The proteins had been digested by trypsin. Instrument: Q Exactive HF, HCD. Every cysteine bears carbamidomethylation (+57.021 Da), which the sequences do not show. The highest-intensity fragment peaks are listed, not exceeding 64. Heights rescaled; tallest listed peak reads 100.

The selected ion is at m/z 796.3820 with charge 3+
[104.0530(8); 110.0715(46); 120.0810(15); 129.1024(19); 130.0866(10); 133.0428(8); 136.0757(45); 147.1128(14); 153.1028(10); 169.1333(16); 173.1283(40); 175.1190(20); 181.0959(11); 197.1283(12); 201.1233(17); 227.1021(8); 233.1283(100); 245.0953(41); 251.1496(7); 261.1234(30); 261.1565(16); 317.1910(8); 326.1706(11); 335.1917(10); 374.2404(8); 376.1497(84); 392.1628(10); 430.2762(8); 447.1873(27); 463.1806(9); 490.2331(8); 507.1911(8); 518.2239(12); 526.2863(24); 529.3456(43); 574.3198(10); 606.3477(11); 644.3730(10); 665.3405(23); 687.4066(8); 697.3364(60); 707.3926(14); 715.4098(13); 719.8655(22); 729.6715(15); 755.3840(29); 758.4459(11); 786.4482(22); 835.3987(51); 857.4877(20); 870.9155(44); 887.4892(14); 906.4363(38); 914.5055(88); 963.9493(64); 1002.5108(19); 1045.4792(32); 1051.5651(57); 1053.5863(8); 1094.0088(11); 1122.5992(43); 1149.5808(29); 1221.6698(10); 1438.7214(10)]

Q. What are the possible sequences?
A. LSPYDAACAGCVAHGAAADVLAAR
How sure: 99%

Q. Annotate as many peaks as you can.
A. 110.0715: Imm-H | 133.0428: Imm-C(cam) | 136.0757: Imm-Y | 173.1283: a2 | 175.1190: y1 | 201.1233: b2 | 233.1283: int PY-CO | 261.1234: int PY | 317.1910: y3 | 376.1497: int PYD | 430.2762: y4 | 447.1873: int PYDA | 463.1806: int SPYD | 518.2239: int PYDAA | 526.2863: y11(2+) | 529.3456: y5 | 644.3730: y6 | 715.4098: y7 | 719.8655: y15(2+) | 729.6715: y22(3+) | 755.3840: y16(2+) | 786.4482: y8 | 835.3987: y17(2+) | 857.4877: y9 | 870.9155: y18(2+) | 906.4363: y19(2+) | 914.5055: y10 | 963.9493: y20(2+) | 1045.4792: y21(2+) | 1051.5651: y11 | 1094.0088: y22(2+) | 1122.5992: y12 | 1221.6698: y13 | 1438.7214: y15